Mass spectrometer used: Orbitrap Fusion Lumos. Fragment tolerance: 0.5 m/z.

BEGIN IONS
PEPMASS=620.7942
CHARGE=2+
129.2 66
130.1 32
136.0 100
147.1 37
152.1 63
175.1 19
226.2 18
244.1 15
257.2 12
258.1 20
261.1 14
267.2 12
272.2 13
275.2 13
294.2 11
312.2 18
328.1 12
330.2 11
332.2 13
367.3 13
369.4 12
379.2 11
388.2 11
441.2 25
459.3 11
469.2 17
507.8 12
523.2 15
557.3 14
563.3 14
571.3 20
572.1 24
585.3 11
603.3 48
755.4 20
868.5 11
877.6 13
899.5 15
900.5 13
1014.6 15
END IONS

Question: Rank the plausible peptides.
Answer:
#1 KDAS[+79.9663]LEELQK	99%

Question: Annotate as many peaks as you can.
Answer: 129.2 = y1-18 | 147.1 = y1 | 572.1 = precursor-98^2 | 755.4 = b7-98 | 258.1 = y2-17 | 226.2 = b2-18 | 244.1 = b2 | 1014.6 = y9-98 | 899.5 = y8-98 | 275.2 = y2 | 257.2 = y2-18 | 507.8 = y9-98^2 | 868.5 = b8-98 | 388.2 = y3

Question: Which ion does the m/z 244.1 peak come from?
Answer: The ion at m/z 244.1 is b2, corresponding to the first 2 residues (KD), charge 1+.

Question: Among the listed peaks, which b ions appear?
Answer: b2.

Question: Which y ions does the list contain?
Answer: y1, y2 and y3.